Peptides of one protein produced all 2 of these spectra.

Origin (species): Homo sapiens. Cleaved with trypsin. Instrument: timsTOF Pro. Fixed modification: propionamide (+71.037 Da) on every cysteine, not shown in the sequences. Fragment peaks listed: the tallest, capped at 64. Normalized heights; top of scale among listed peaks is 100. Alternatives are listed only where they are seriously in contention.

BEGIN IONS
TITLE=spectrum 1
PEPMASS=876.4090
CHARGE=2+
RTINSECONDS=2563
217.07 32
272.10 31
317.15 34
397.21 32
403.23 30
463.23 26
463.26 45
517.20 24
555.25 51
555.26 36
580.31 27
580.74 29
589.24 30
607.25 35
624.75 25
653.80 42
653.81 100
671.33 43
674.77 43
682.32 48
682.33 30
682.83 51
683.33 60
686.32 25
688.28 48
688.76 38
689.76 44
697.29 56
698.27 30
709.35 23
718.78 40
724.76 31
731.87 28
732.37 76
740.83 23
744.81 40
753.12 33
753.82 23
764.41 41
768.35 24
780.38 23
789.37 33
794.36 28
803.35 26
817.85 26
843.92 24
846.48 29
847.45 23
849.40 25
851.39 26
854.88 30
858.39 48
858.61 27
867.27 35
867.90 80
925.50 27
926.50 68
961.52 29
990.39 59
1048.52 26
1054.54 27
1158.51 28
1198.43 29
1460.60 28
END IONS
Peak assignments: 925.50 y(8) | 463.26 y(8)++ | 1054.54 y(9) | 653.81 y(11)++ | 682.33 y(12)++ | 731.87 y(13)++ | 789.37 y(14)++ | 698.27 b(7) | 990.39 b(9) | 697.29 b(13)++ | 753.82 b(14)++ | 803.35 b(15)++ | 780.38 y(14)-H2O++ | 580.74 b(11)-H2O++ | 688.28 b(13)-H2O++ | 688.76 b(13)-NH3++ | 744.81 b(14)-H2O++ | 794.36 b(15)-H2O++ | 867.90 parent-NH3++ | 317.15 internal-STQ
ID: SSDVGHDEYSTQSLVK (confidence 99%)

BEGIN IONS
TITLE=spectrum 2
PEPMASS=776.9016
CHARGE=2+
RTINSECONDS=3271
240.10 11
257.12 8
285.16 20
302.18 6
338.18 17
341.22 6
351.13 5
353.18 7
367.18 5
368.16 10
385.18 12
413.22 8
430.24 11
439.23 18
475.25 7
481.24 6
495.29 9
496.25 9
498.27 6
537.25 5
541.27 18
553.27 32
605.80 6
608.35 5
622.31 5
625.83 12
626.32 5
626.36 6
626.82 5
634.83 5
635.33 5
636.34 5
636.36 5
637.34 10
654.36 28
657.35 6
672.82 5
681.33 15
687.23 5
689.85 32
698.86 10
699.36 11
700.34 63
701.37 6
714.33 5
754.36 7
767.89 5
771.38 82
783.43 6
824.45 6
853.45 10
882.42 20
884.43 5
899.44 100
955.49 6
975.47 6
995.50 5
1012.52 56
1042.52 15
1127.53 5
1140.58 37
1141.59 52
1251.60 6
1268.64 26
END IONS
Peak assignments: 338.18 y(2) | 439.23 y(3) | 553.27 y(4) | 700.34 y(5) | 771.38 y(6) | 899.44 y(7) | 1012.52 y(8) | 1140.58 y(9) | 1268.64 y(10) | 634.83 y(10)++ | 698.86 y(11)++ | 285.16 b(3) | 413.22 b(4) | 541.27 b(5) | 654.36 b(6) | 853.45 b(8) | 754.36 y(6)-NH3 | 882.42 y(7)-NH3 | 995.50 y(8)-NH3 | 1251.60 y(10)-NH3 | 625.83 y(10)-H2O++ | 626.32 y(10)-NH3++ | 689.85 y(11)-H2O++ | 636.34 b(6)-H2O | 637.34 b(6)-NH3 | 626.36 a(6) | 767.89 parent-H2O++ | 385.18 internal-QQQ | 498.27 internal-QQQL | 626.82 y(10)-NH3++ isotope | 635.33 y(10)++ isotope | 699.36 y(11)++ isotope
ID: GVQQQLQAFNTYR (confidence 99%)

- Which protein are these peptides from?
  Spectrin beta chain, non-erythrocytic 1 (SPTBN1, Q01082).